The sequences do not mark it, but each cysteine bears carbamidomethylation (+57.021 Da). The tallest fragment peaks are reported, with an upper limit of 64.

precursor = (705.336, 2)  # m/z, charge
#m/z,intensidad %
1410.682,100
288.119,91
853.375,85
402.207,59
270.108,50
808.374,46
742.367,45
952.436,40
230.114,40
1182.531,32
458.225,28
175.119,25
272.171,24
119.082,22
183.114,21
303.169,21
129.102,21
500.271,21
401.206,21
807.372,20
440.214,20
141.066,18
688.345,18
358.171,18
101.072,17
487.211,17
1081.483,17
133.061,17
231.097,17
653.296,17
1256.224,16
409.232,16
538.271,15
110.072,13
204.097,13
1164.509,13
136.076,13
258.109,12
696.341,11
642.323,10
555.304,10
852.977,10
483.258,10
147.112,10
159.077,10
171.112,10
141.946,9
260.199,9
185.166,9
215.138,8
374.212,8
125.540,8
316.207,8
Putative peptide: GAVTEVAEDEHPR, confident, 99%
Mods: none; Elemental formula: C58H92N18O23; Intensity explained: 29%; Backbone bonds with an ion: 9 of 12; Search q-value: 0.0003; Protein match: Beta-ketoadipyl-CoA thiolase (pcaF, A0A7H8UH23); Taxon: Enterobacter cloacae; Order taken from the database: G1-V3, A7-E8
Explained peaks: y1 (175.119), y2 (272.171), y3 (409.232), y4 (538.271), y5 (653.296), y7 (853.375), y8 (952.436), y9 (1081.483), y10 (1182.531), b5 (458.225), y10-H2O (1164.509), b5-H2O (440.214), a2 (101.072), imm(H) (110.072)

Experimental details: The sample comes from Enterobacter cloacae. Sample conditions: strain: ATCC 23355; material: cell lysate; extract: streptavidin enrichment of click-labelled proteins. The digesting enzyme was trypsin. The spectra were recorded on Q Exactive Plus. Charge deconvolution was applied to those fragments whose charge was readable.